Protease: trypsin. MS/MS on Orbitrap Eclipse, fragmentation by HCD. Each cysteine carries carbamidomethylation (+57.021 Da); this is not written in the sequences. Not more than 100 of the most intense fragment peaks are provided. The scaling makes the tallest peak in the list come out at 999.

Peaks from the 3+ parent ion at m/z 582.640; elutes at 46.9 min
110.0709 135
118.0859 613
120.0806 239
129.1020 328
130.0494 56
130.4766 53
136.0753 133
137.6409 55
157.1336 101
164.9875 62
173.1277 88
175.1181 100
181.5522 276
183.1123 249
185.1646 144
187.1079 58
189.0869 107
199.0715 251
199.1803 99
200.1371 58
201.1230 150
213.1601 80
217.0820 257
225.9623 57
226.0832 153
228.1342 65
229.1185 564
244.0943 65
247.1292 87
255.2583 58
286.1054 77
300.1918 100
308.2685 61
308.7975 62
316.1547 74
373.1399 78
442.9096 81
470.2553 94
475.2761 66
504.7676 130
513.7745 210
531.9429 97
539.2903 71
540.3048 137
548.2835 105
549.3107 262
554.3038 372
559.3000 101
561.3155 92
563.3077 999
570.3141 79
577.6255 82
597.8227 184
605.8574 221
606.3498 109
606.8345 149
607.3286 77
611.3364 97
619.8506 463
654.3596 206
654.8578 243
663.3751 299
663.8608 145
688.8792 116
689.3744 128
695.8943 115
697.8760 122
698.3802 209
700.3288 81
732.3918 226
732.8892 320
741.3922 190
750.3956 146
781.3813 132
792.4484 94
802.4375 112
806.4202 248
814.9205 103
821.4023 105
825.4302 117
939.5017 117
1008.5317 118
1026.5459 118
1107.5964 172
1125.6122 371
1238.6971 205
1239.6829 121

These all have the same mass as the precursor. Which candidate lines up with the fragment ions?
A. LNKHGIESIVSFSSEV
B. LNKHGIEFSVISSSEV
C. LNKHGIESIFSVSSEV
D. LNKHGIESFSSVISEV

B

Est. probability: 0.99
Marked peaks:
| m/z | ion |
|---|---|
| 110.0709 | imm H |
| 118.0859 | y1 |
| 120.0806 | imm F |
| 173.1277 | internal-IS-CO |
| 183.1123 | internal-IS-H2O |
| 185.1646 | internal-VI-CO |
| 187.1079 | internal-SV |
| 189.0869 | internal-SE-CO |
| 199.0715 | internal-SE-H2O |
| 200.1371 | a2 |
| 201.1230 | internal-IS |
| 213.1601 | internal-VI |
| 217.0820 | internal-SE |
| 228.1342 | b2 |
| 229.1185 | y2-H2O |
| 247.1292 | y2 |
| 300.1918 | internal-SVI |
| 316.1547 | y3-H2O |
| 470.2553 | b8(2+) |
| 475.2761 | b4-H2O |
| 504.7676 | b9-H2O(2+) |
| 513.7745 | b9(2+) |
| 554.3038 | b10-H2O(2+) |
| 563.3077 | b10(2+) |
| 611.3364 | b11-NH3(2+) |
| 619.8506 | b11(2+) |
| 654.3596 | b12-H2O(2+) |
| 654.8578 | b12-NH3(2+) |
| 663.3751 | b12(2+) |
| 697.8760 | b13-H2O(2+) |
| 698.3802 | b13-NH3(2+) |
| 741.3922 | b14-H2O(2+) |
| 750.3956 | b14(2+) |
| 792.4484 | b7 |
| 806.4202 | b15-NH3(2+) |
| 814.9205 | b15(2+) |
| 939.5017 | b8 |
| 1008.5317 | b9-H2O |
| 1026.5459 | b9 |
| 1107.5964 | b10-H2O |
| 1125.6122 | b10 |
| 1238.6971 | b11 |